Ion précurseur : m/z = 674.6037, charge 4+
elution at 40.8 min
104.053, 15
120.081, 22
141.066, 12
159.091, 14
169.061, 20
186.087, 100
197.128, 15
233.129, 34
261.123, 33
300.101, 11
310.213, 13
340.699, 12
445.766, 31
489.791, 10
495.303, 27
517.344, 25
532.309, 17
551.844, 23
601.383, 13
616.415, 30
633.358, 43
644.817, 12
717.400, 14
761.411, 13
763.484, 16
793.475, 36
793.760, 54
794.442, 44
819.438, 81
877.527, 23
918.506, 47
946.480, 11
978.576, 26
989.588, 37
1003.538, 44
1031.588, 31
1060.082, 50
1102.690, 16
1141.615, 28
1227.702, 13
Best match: ANMPYITERWPGGMLTNFVTIRK
Confidence: secure, 99%
Alternative assignments: n/a
Modified residues: none
Precursor error: +3.1 ppm
Bonds covered: 11 of 22
Source protein: Small ribosomal subunit protein uS2 (rpsB, F0RC28)
Species: Cellulophaga lytica
Annotation:
b2	186.087
y20(3+)	793.760
y18(2+)	1060.082
y17(2+)	1003.538
internal PY-CO	233.129
internal PY	261.123
y5	616.415
y19(2+)	1141.615
y8	978.576
y4	517.344
y7	877.527
imm(F)	120.081
b2-NH3	169.061
y6	763.484
imm(M)	104.053
imm(W)	159.091
y13(2+)	717.400
y19(3+)	761.411
b3-NH3	300.101
y8(2+)	489.791

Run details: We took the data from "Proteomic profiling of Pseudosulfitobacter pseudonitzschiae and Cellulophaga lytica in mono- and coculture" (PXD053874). Organisms in this study: Cellulophaga lytica and Pseudosulfitobacter pseudonitzschiae. Sample conditions: material: cells from agar colonies; medium: RMAR agar (1.2% agar). Digested with trypsin. The instrument was Orbitrap Exploris 480, and the fragmentation method was HCD.